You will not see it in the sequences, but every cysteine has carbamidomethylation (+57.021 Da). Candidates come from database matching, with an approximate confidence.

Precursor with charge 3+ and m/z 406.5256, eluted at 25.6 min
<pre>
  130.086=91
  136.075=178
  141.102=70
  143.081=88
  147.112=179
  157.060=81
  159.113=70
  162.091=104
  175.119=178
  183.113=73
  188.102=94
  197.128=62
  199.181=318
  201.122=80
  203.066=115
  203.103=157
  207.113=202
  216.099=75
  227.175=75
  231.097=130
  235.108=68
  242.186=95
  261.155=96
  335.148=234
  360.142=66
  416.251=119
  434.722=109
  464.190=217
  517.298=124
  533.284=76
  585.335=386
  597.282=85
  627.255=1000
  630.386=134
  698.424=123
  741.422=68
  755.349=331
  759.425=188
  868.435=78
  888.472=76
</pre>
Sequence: FSDLKYECR - very high
Mods: only the fixed ones; Chemical formula: C53H80N14O17S; Theoretical neutral mass: 1216.5547 Da; Precursor error: +0.3 ppm; Backbone bonds with an ion: 7 of 8; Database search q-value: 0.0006; Protein: Thrombospondin-2 (Thbs2, Q03350); Residues: 1162-1170; Protein's organism: Mus musculus; Peptide ends: one end was not made by the enzyme; Residues the ladder does not order: F1-S2
Fragment ions:
<pre>
  130.086=91 n/a
  136.075=178 imm Y
  141.102=70 n/a
  143.081=88 n/a
  147.112=179 n/a
  157.060=81 n/a
  159.113=70 n/a
  162.091=104 n/a
  175.119=178 y1
  183.113=73 n/a
  188.102=94 n/a
  197.128=62 n/a
  199.181=318 n/a
  201.122=80 n/a
  203.066=115 internal SD
  203.103=157 n/a
  207.113=202 a2
  216.099=75 n/a
  227.175=75 n/a
  231.097=130 n/a
  235.108=68 b2
  242.186=95 internal LK
  261.155=96 n/a
  335.148=234 y2
  360.142=66 n/a
  416.251=119 n/a
  434.722=109 y6²⁺
  464.190=217 y3
  517.298=124 n/a
  533.284=76 n/a
  585.335=386 n/a
  597.282=85 n/a
  627.255=1000 y4
  630.386=134 n/a
  698.424=123 n/a
  741.422=68 n/a
  755.349=331 y5
  759.425=188 n/a
  868.435=78 y6
  888.472=76 n/a
</pre>

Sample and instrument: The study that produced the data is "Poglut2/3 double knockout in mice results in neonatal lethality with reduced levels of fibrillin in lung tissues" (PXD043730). Species sampled: Mus musculus. Proteolytic enzyme: trypsin. MS instrument: Q Exactive | fragmentation: HCD.